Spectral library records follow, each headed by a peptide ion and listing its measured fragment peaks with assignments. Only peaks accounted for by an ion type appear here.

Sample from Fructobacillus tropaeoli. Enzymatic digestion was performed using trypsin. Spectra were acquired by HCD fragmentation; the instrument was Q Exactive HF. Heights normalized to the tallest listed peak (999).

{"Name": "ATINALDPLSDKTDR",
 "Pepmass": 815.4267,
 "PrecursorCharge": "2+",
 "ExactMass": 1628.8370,
 "peaks": [[70.07, 74, "imm P"], [86.10, 999, "imm L/I"], [145.10, 65, "a2"], [155.08, 30, "b2-H2O"], [158.09, 55, "y1-NH3"], [173.09, 165, "b2"], [175.12, 183, "y1"], [186.09, 147, "int NA"], [228.13, 184, "int IN"], [268.17, 233, "b3-H2O"], [286.18, 51, "b3"], [299.17, 182, "int INA"], [311.17, 25, "int TIN-H2O"], [329.18, 41, "int TIN"], [382.21, 50, "b4-H2O"], [383.19, 37, "b4-NH3"], [391.20, 40, "y3"], [400.22, 123, "b4"], [414.20, 97, "int NALD"], [453.25, 127, "b5-H2O"], [454.23, 112, "b5-NH3"], [471.26, 153, "b5"], [519.28, 114, "y4"], [721.35, 30, "y6"], [1029.47, 26, "y9-NH3"]]}
Chance of being right: 99%

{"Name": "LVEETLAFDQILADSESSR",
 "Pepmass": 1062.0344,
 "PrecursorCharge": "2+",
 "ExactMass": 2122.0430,
 "peaks": [[72.08, 630, "imm V"], [86.10, 999, "imm L/I"], [120.08, 113, "imm F"], [175.12, 284, "y1"], [185.16, 923, "a2"], [197.13, 152, "int TL-H2O"], [213.09, 128, "int ET-H2O"], [213.16, 971, "b2"], [215.14, 173, "int TL"], [227.18, 125, "int IL"], [229.12, 319, "int VE"], [231.10, 151, "int ET"], [241.08, 144, "int EE-H2O"], [242.15, 117, "int QI"], [259.09, 343, "int EE"], [262.15, 138, "y2"], [326.17, 199, "int ETL-H2O"], [342.13, 432, "int EET-H2O"], [342.20, 376, "b3"], [344.18, 124, "int ETL"], [349.18, 360, "y3"], [358.16, 176, "int VEE"], [360.14, 430, "int EET"], [443.25, 204, "a4"], [471.24, 209, "b4"], [554.28, 319, "b5-H2O"], [565.26, 480, "y5"], [572.29, 221, "b5"], [680.28, 119, "y6"], [751.32, 287, "y7"]]}
Chance of being right: 99%

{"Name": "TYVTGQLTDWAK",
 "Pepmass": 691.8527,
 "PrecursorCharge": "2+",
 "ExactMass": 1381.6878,
 "peaks": [[72.08, 271, "imm V"], [74.06, 90, "a1"], [84.04, 34, "imm Q-NH3"], [84.08, 58, "imm K-NH3"], [86.10, 351, "imm L/I"], [101.07, 100, "imm Q"], [129.10, 218, "y1-H2O"], [130.09, 33, "y1-NH3"], [136.08, 189, "imm Y"], [147.11, 74, "y1"], [159.08, 21, "int TG"], [159.09, 23, "imm W"], [186.09, 21, "int GQ"], [187.14, 32, "int LT-CO"], [201.12, 96, "y2-NH3"], [215.14, 14, "int LT"], [218.15, 48, "y2"], [235.14, 31, "int YV-CO"], [237.12, 999, "a2"], [263.14, 20, "int YV"], [265.12, 554, "b2"], [287.14, 26, "int TGQ"], [346.18, 18, "b3-H2O"], [364.19, 45, "b3"], [404.23, 87, "y3"], [465.24, 24, "b4"], [519.26, 23, "y4"], [620.31, 47, "y5"], [733.39, 35, "y6"], [918.47, 24, "y8"]]}
Chance of being right: 99%

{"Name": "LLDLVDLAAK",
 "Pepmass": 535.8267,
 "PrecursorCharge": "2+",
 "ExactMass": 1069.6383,
 "peaks": [[72.08, 109, "imm V"], [84.08, 25, "imm K-NH3"], [86.10, 999, "imm L/I"], [129.10, 40, "y1-H2O"], [130.09, 19, "y1-NH3"], [147.11, 37, "y1"], [199.18, 413, "a2"], [201.12, 41, "y2-NH3"], [218.15, 35, "y2"], [227.17, 101, "b2"], [229.12, 53, "int LD"], [289.19, 44, "y3"], [328.19, 36, "int DLV"], [342.20, 78, "b3"], [371.19, 14, "int DLAA"], [402.27, 37, "y4"], [443.21, 44, "int DLVD"], [517.30, 37, "y5"], [616.36, 49, "y6"], [729.45, 25, "y7"], [844.48, 25, "y8"]]}
Chance of being right: 99%